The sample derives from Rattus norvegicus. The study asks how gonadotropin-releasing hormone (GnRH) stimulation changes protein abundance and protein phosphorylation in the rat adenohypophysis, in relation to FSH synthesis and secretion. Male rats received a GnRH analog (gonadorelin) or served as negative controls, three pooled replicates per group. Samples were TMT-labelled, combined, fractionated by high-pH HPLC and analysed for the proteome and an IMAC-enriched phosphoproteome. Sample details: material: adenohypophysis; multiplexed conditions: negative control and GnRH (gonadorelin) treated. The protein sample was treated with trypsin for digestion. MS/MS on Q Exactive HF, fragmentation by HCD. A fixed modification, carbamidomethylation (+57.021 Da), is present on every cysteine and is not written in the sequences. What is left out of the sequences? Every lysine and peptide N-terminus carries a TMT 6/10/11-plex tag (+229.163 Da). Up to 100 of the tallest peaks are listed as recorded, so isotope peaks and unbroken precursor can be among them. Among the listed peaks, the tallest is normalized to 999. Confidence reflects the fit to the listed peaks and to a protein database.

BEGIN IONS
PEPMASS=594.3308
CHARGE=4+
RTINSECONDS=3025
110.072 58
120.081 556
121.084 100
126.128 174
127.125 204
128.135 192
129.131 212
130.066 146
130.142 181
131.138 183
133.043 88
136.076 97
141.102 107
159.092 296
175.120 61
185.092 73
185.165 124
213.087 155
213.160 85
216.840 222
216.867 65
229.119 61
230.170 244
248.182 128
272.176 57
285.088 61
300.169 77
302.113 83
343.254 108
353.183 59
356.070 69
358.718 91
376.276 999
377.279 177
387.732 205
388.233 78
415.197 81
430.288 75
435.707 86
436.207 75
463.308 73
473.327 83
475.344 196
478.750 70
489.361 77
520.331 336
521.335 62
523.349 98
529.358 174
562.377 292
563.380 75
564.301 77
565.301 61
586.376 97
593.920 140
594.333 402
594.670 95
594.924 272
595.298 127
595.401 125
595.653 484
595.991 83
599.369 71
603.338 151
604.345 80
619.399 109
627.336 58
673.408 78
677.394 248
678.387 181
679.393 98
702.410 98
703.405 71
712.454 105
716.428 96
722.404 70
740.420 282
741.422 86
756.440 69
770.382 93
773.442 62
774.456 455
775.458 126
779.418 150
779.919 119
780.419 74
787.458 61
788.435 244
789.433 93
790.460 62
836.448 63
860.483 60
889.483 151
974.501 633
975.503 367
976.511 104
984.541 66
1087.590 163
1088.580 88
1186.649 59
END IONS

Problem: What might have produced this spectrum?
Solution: ISVGSDADLVIWDPDSVK
Posterior probability: 0.99

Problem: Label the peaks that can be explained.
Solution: 126.128 (reporter), 127.125 (reporter), 128.135 (reporter), 129.131 (reporter), 130.142 (reporter), 131.138 (reporter), 159.092 (imm. W), 185.092 (int. DP-CO), 185.165 (int. LV-CO), 213.087 (int. DP), 213.160 (int. LV), 229.119 (int. DL), 230.170 (whole tag), 272.176 (int. IW-CO), 300.169 (int. IW), 302.113 (int. WD), 343.254 (b1), 376.276 (y1), 377.279 (y1 isotope), 387.732 (y5++), 388.233 (y5++ isotope), 415.197 (int. IWD), 430.288 (b2), 475.344 (y2), 529.358 (b3), 562.377 (y3), 563.380 (y3 isotope), 586.376 (b4), 673.408 (b5), 756.440 (y5-H2O), 774.456 (y5), 775.458 (y5 isotope), 788.435 (b6), 789.433 (b6 isotope), 889.483 (y6), 974.501 (b8), 975.503 (b8 isotope), 976.511 (b8 2nd isotope), 1087.590 (b9), 1186.649 (b10)

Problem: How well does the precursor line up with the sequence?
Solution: The theoretical value, m/z 594.3281, yields a relative error of +4.5 ppm.

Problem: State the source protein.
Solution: Dihydropyrimidinase-related protein 2 (Dpysl2, P47942), residues 401 to 418.

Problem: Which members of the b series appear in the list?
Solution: b1, b2, b3, b4, b5, b6, b8, b9 and b10.

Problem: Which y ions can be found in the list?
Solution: y1, y2, y3, y5 and y6.